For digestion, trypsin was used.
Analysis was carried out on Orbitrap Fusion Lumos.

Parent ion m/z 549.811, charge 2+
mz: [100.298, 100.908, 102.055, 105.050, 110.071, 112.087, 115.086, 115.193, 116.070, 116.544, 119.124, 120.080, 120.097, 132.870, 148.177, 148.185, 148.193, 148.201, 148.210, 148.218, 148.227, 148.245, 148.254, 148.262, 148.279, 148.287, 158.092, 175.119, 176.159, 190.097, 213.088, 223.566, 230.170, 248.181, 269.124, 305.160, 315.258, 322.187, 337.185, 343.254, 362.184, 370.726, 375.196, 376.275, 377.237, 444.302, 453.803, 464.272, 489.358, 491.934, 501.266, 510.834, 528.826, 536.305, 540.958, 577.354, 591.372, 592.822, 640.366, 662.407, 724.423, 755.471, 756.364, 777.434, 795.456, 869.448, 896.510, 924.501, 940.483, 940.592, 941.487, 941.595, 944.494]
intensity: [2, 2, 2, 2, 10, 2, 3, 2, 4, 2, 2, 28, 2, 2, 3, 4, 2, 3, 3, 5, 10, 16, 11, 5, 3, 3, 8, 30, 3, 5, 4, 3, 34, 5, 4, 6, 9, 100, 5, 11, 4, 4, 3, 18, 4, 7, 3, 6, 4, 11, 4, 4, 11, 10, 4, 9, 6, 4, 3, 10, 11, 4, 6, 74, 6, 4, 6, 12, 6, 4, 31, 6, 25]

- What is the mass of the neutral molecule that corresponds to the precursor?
  Result 1097.607 Da; calc: (m/z − 1.00728) × 2.

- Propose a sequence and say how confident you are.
  (tmt)-ITFADFR
Estimated confidence: fairly confident

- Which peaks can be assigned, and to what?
  112.087  immonium R-NH3
120.080  immonium F
158.092  y(1)-NH3+
175.119  y(1)+
230.170  cleaved tag
305.160  y(2)-NH3+
315.258  a(1)+
322.187  y(2)+
343.254  b(1)+
444.302  b(2)+
591.372  b(3)+
662.407  b(4)+
756.364  y(6)+
777.434  b(5)+
896.510  a(6)+
924.501  b(6)+

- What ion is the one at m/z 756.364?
  The peak at m/z 756.364 comes from y(6)+, that is, the last 6 residues (TFADFR), charge 1+.

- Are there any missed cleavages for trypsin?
  No missed sites.